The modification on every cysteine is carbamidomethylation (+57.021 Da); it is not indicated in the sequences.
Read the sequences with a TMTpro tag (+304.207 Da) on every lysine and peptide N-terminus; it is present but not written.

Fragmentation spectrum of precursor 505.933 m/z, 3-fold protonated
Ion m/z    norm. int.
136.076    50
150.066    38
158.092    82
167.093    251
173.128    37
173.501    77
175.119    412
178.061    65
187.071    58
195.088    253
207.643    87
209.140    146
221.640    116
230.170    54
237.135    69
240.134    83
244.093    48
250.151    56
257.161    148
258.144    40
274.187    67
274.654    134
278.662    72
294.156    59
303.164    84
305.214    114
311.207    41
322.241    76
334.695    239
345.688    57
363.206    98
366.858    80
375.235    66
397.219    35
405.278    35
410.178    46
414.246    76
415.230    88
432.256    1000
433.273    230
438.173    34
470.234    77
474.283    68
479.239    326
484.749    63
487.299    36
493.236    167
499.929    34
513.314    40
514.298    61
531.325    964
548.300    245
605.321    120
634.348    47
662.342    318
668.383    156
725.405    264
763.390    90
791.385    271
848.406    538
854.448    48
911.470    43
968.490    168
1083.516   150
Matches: {"QDGGEGHVGTVR": "99%"}
Modifications: only the fixed ones
Theoretical neutral mass: 1514.7762 Da
Share of listed intensity explained: 81%
Bonds covered: 11 of 11
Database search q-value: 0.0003
Protein: E3 ubiquitin-protein ligase MIB1 (Mib1, D3ZUV2)
Protein positions: 29-40
Protein's organism: Rattus norvegicus
Order taken from the database: none
Fragment assignments: 158.092 [y1-NH3], 167.093 [GH-CO internal], 175.119 [y1], 187.071 [GE internal], 195.088 [GH internal], 209.140 [HV-CO internal], 237.135 [HV internal], 240.134 [VGT-H2O internal], 244.093 [GGE internal], 257.161 [y2-NH3], 258.144 [VGT internal], 274.187 [y2], 294.156 [GHV internal], 305.214 [tag ion], 334.695 [y6++], 363.206 [y7++], 375.235 [y3], 405.278 [a1], 414.246 [y4-H2O], 415.230 [y4-NH3], 432.256 [y4], 433.273 [b1], 484.749 [y10++], 493.236 [b7++], 499.929 [p-H2O+++], 513.314 [y5-H2O], 514.298 [y5-NH3], 531.325 [y5], 548.300 [b2], 605.321 [b3], 634.348 [a4], 662.342 [b4], 668.383 [y6], 725.405 [y7], 763.390 [a5], 791.385 [b5], 848.406 [b6], 854.448 [y8], 911.470 [y9], 968.490 [y10], 1083.516 [y11]

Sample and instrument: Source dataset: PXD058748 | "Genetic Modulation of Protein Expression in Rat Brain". Organism(s): Rattus norvegicus. Recorded for this sample: material: whole brain. Proteolytic enzyme: trypsin. The measurements used Orbitrap Fusion as the mass spectrometer and HCD for fragmentation.